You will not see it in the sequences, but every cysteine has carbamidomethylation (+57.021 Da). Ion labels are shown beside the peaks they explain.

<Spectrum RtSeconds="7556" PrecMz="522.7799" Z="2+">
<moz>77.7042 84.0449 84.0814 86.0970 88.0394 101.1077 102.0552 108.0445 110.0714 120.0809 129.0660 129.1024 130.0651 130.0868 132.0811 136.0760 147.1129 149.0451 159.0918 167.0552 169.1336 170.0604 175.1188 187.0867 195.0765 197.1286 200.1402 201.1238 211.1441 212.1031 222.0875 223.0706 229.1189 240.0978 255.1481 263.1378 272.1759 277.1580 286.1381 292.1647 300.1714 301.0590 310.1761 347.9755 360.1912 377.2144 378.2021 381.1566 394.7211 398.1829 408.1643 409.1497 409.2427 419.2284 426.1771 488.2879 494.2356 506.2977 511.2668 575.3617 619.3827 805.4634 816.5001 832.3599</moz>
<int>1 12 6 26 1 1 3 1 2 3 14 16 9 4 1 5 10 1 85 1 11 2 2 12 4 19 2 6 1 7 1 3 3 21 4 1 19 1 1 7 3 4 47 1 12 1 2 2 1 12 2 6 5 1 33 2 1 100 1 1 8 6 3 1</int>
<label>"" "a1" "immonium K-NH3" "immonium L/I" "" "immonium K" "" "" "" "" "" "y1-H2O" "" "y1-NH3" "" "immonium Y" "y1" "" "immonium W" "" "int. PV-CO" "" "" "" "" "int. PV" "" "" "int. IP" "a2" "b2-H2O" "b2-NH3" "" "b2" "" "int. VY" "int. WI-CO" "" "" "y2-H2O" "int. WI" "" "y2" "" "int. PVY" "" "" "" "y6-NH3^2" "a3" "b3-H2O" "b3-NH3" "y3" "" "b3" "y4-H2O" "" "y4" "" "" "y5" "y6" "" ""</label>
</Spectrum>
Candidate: [Gln->pyro-Glu]-QQWIPVYK
Confidence: 0.99
Elemental formula: C52H73N11O12; Calculated monoisotopic mass: 1043.5440 Da; Precursor error: +1.2 ppm; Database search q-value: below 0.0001; Organism: Staphylococcus aureus; Precursor neutral mass: 1043.545 Da; Order not shown by the fragments: Q1-Q2

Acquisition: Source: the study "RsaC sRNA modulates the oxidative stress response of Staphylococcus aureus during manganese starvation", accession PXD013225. The sample was taken from Staphylococcus aureus. Recorded for this sample: material: cytoplasmic proteins; method: label-free nanoLC-MS/MS. The digesting enzyme was trypsin.